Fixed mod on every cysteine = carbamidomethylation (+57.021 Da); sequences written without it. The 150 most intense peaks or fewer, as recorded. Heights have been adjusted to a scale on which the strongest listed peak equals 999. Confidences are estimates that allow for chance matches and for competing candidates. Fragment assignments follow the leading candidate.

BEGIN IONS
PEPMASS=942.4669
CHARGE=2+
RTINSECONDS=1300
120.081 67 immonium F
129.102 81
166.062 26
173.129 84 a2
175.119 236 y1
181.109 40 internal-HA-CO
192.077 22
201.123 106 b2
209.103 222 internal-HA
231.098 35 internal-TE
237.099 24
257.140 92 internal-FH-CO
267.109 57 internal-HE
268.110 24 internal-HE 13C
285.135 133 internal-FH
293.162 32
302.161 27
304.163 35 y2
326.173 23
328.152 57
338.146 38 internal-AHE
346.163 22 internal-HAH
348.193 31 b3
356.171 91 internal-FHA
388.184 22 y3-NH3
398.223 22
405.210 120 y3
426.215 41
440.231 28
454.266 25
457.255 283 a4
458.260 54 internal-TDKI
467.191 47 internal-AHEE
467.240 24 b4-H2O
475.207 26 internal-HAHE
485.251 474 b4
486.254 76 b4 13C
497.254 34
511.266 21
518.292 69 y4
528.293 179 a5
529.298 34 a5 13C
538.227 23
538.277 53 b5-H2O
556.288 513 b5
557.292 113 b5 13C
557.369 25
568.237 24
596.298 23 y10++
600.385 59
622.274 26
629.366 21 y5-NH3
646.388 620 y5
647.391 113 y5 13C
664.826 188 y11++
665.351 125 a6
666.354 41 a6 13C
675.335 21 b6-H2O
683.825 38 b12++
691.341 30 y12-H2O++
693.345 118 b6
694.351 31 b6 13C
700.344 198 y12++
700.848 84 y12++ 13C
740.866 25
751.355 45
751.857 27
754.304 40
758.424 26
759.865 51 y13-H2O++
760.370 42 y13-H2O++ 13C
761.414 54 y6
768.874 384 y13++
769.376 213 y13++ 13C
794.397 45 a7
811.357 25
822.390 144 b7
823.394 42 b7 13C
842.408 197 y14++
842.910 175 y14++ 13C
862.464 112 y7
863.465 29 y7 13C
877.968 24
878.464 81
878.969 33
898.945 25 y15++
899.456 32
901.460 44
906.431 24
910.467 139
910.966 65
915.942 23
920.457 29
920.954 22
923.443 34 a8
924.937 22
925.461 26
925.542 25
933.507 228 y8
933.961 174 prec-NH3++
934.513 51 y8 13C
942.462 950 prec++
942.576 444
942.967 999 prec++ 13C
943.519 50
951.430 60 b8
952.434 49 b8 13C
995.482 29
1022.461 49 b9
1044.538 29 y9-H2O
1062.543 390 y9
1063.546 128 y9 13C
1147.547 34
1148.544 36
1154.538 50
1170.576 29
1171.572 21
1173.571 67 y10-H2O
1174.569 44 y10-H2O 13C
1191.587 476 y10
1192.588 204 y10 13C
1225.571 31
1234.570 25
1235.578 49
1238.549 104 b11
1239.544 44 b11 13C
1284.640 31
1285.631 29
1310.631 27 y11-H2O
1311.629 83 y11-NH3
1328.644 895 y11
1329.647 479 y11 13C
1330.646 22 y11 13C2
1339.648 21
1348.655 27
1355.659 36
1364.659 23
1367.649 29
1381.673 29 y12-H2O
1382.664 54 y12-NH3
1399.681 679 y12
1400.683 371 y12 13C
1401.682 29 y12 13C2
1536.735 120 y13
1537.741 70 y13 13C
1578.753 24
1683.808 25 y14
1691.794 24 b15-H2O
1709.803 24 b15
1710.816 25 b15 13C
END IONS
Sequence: SLFHAHEEATDKITER [0.99]
Mods: none | Calculated monoisotopic mass: 1882.9173 Da | Precursor error: +1.0 ppm | Source protein: Dedicator of cytokinesis protein 2 (DOCK2, Q92608) | Measured neutral mass: 1882.919 Da

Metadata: The sample was sourced from Homo sapiens. Recorded for this sample: clinical group: histologically normal; time: adult; material: natural killer cells; extract: basic reversed-phase peptide fractionation; method: basic reversed-phase fractionation, LTQ Orbitrap Elite; fraction: 27. Fragmentation by HCD.